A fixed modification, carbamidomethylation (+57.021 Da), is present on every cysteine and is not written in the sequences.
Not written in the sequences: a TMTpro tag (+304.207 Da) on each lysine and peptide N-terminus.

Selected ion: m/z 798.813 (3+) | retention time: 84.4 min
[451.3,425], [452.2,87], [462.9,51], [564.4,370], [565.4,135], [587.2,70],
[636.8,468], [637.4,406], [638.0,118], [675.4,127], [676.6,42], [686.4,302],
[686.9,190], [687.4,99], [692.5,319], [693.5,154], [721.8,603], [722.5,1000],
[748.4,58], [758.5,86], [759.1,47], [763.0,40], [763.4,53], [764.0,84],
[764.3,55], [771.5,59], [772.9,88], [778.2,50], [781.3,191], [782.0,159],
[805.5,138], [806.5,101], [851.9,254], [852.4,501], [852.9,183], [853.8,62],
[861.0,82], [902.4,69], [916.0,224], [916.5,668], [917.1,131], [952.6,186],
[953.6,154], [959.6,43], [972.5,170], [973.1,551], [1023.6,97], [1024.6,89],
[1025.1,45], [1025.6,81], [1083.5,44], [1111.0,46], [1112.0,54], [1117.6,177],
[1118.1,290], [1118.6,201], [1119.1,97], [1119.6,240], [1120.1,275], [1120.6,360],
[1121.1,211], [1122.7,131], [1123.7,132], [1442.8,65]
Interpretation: GKEAYDVAFLQLK
Posterior probability: 99%
Monoisotopic mass: 2393.4140 Da; Backbone bonds with an ion: 7 of 12; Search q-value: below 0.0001; Source protein: Secreted trypsin-like serine protease (KY5_4673c, A0A291QDB6)
Labelled peaks:
* 451.3 = y1
* 452.2 = y1 isotope
* 564.4 = y2
* 565.4 = y2 isotope
* 636.8 = b6++
* 675.4 = y3-NH3
* 676.6 = y3-NH3 isotope
* 686.4 = b7++
* 692.5 = y3
* 693.5 = y3 isotope
* 721.8 = b8++
* 805.5 = y4
* 852.4 = b10++
* 916.5 = b11++
* 952.6 = y5
* 972.5 = b12++
* 1023.6 = y6
* 1122.7 = y7
* 1442.8 = b8

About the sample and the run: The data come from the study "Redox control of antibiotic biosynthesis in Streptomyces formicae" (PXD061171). In terms of species, the sample is from Streptomyces formicae. Conditions of this sample: material: whole-cell biomass; medium: SFM agar; time: 5 days growth. enzyme=trypsin. Acquired on Orbitrap Eclipse with CID. The fragment scans are low resolution (about ±0.5 m/z).